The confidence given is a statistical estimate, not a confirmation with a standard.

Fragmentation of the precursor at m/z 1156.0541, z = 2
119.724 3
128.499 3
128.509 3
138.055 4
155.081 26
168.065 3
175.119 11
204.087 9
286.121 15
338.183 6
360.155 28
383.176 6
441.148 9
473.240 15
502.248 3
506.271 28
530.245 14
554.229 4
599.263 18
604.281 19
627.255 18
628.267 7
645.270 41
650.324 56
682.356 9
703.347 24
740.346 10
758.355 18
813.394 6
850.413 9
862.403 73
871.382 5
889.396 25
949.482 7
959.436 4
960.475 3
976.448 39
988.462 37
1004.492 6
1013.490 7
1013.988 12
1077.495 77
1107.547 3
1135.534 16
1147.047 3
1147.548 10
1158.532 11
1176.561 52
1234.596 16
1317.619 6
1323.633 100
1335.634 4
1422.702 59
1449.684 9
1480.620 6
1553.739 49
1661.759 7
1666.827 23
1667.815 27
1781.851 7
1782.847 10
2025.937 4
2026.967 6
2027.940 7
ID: PGMPFDLMVFVTNPDGSPAYR
Estimated confidence: 99%
Modifications: none | Formula: C105H155N25O30S2 | Calculated mass: 2310.0813 Da | Precursor error: +5.3 ppm | Bond coverage: 16 of 20 | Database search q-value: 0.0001 | From protein: Complement C3 (C3, P01024) | Residues: 366-386 | Observed mass: 2310.094 Da
Fragment matches: 175.119 -> y1, 338.183 -> y2, 506.271 -> y4, 650.324 -> y6, 862.403 -> y8, 976.448 -> y9, 1077.495 -> y10, 1176.561 -> y11, 1323.633 -> y12, 1422.702 -> y13, 1553.739 -> y14, 1666.827 -> y15, 1781.851 -> y16, 1013.490 -> y18^2, 155.081 -> b2, 286.121 -> b3, 383.176 -> b4, 530.245 -> b5, 645.270 -> b6, 758.355 -> b7, 889.396 -> b8, 988.462 -> b9, 1135.534 -> b10, 1234.596 -> b11, 1335.634 -> b12, 1449.684 -> b13, 1661.759 -> b15, 703.347 -> y13-NH3^2, 1004.492 -> y18-H2O^2, 627.255 -> b6-H2O, 740.346 -> b7-H2O, 871.382 -> b8-H2O, 1317.619 -> b12-H2O, 502.248 -> a5, 1147.047 -> p-H2O^2, 1147.548 -> p-NH3^2, 360.155 -> int PFD, 473.240 -> int PFDL, 604.281 -> int PFDLM, 1013.988 -> y18^2+i, 1782.847 -> y16+i

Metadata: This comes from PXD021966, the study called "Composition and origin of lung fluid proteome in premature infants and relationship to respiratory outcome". Organism: Homo sapiens. Recorded for this sample: material: tracheal aspirate; clinical group: intubated premature infant with lung injury. Proteolytic enzyme: trypsin. Spectra were acquired by HCD fragmentation; the instrument was Q Exactive.